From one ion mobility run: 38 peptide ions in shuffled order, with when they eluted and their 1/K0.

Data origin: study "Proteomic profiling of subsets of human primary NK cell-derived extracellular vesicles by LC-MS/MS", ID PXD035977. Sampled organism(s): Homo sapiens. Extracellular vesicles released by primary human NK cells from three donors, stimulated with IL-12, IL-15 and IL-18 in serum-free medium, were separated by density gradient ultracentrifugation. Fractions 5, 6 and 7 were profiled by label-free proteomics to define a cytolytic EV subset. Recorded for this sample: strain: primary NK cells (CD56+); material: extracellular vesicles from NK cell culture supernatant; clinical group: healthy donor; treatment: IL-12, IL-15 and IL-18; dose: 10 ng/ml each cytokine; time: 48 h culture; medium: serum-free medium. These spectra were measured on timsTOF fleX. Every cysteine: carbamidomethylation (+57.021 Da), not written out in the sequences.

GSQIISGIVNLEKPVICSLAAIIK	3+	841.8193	61.2	1.129
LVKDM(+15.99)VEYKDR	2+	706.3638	8.2	0.995
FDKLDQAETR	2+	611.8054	9.6	0.937
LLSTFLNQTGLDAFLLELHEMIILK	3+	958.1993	65.3	1.203
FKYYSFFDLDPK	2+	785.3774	38.6	1.077
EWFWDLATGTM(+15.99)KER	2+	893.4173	37.5	1.115
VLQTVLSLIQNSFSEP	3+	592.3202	62.2	0.895
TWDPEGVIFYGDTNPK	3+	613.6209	39.8	0.915
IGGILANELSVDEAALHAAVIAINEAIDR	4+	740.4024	65.3	0.983
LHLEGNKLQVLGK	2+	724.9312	17.7	1.072
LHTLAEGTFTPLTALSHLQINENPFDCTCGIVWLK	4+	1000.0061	57.7	1.140
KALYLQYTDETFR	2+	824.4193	25.5	1.090
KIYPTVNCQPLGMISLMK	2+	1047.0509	38.0	1.233
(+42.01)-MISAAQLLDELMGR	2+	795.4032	65.6	1.119
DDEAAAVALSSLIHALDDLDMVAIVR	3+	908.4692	65.5	1.187
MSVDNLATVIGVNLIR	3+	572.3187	54.2	0.872
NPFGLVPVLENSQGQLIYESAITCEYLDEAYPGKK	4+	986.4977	57.1	1.157
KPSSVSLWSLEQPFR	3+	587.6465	34.7	0.877
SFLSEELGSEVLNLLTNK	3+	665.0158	60.5	0.937
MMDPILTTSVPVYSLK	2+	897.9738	45.3	1.140
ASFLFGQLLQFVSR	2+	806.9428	60.4	1.081
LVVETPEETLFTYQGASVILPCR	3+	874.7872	52.1	1.139
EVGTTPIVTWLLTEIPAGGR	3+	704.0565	60.6	0.932
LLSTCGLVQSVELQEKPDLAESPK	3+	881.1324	35.6	1.154
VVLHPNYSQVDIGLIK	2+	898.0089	30.8	1.181
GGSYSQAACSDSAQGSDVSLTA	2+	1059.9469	22.5	1.188
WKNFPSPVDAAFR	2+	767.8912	29.4	1.055
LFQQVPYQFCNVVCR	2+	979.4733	37.0	1.157
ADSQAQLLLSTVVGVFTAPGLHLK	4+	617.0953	61.0	0.896
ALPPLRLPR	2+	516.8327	22.4	0.902
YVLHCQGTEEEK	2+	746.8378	8.7	1.010
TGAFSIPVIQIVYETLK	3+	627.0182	63.1	0.872
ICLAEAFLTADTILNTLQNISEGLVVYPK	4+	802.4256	65.7	1.075
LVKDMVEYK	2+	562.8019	12.7	0.932
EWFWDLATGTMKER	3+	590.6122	43.1	0.885
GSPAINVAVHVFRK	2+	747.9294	19.9	1.082
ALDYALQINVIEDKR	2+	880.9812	32.3	1.179
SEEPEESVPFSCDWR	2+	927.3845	31.2	1.105